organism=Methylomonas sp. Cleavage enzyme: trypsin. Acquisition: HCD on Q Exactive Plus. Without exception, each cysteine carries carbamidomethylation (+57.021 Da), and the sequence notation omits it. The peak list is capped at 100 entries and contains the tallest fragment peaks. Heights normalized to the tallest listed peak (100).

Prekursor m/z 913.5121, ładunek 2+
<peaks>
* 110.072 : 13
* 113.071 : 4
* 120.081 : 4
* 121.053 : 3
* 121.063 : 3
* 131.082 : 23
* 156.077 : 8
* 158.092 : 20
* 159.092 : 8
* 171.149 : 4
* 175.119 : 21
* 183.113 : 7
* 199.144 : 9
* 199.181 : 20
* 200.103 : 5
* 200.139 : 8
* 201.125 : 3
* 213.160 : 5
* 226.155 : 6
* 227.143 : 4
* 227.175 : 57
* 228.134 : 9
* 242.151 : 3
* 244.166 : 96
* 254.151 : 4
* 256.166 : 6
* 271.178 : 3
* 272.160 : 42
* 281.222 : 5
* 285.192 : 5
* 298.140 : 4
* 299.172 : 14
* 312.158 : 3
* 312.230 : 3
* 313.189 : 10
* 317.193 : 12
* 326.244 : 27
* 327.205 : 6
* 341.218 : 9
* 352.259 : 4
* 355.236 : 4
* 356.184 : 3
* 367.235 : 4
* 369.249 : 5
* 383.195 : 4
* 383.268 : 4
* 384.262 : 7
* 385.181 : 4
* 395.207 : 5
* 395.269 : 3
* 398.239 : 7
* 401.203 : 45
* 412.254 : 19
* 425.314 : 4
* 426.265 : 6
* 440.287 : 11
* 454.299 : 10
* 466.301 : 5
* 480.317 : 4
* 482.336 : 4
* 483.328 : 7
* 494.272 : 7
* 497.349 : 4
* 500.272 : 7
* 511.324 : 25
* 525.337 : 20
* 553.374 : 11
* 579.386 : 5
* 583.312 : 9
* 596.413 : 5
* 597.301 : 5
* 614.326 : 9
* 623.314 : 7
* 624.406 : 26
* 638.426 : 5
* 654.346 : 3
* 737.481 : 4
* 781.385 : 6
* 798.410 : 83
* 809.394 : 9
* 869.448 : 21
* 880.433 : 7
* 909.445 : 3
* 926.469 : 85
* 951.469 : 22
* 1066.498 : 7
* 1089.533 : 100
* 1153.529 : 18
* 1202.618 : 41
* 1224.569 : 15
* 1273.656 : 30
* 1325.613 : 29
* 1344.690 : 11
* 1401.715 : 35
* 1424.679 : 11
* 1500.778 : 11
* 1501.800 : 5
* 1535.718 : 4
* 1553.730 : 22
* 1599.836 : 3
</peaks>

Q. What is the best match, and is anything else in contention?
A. IIVVGAAIYGAPSPAEAAR [very high, 99%]

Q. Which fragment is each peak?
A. y1-NH3 at 158.09, int VV-CO at 171.15, y1 at 175.12, int VV at 199.14, a2 at 199.18, int GAA at 200.10, int IV at 213.16, b2 at 227.18, int VGA at 228.13, int VVG at 256.17, int PAE at 298.14, int VGAA at 299.17, int IVV at 312.23, int GAAI at 313.19, y3 at 317.19, b3 at 326.24, int VVGA at 327.21, int IVVG at 369.25, b4 at 425.31, b5 at 482.34, b6 at 553.37, a7 at 596.41, y6-NH3 at 597.30, y6 at 614.33, b7 at 624.41, y8-NH3 at 781.39, y8 at 798.41, y9 at 869.45, y10-NH3 at 909.45, y10 at 926.47, y11 at 1089.53, y12 at 1202.62, y13 at 1273.66, y14 at 1344.69, y15 at 1401.72, y16 at 1500.78, y17 at 1599.84

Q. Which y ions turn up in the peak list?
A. y1, y3, y6, y8, y9, y10, y11, y12, y13, y14, y15, y16 and y17.

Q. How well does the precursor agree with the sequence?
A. m/z calculated: 913.5122. Resulting error: -0.1 ppm.

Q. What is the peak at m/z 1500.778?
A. The identity of the m/z 1500.778 peak is y16: the last 16 residues (VGAAIYGAPSPAEAAR), charge 1+.

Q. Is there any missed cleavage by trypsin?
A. There are none.